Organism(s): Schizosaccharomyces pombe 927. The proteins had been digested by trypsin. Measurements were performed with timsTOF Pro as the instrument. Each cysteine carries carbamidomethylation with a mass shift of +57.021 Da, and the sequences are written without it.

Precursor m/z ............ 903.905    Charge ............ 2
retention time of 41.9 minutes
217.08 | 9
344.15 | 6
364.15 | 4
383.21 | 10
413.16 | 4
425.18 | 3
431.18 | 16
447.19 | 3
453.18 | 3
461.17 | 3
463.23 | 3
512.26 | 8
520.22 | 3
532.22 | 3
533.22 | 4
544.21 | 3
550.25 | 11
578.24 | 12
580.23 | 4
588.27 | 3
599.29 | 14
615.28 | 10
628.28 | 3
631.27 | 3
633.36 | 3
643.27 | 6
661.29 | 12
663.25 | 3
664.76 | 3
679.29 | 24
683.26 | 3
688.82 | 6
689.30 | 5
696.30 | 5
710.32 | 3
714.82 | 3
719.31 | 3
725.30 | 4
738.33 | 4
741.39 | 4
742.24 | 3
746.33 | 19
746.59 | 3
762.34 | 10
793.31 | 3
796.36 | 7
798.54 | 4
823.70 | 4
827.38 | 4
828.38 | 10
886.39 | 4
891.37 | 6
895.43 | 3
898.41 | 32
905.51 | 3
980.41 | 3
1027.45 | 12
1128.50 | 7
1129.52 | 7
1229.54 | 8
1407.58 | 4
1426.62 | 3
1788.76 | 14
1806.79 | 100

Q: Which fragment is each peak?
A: 1806.79 parent | 898.41 y8 | 679.29 b6 | 746.33 y13(2+) | 431.18 b4 | 599.29 y5 | 578.24 b5 | 661.29 b6-H2O | 1027.45 y9 | 550.25 a5 | 383.21 y3 | 615.28 y11(2+) | 762.34 b7-H2O | 217.08 b2 | 1229.54 y11 | 512.26 y4 | 1128.50 y10 | 891.37 b8-H2O | 688.82 y12(2+) | 344.15 internal-EVD | 696.30 y6-NH3 | 413.16 b4-H2O | 827.38 y7 | 1407.58 b13-NH3 | 980.41 b9 | 425.18 internal-SEHA

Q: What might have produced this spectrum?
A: SEVDFTTEANNSEHAR
Confidence: 99%
Alternative assignments: none found

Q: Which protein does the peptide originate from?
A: ABC1 family protein C10F6.14c (SPAC10F6.14c, O42653), residues 253 to 268.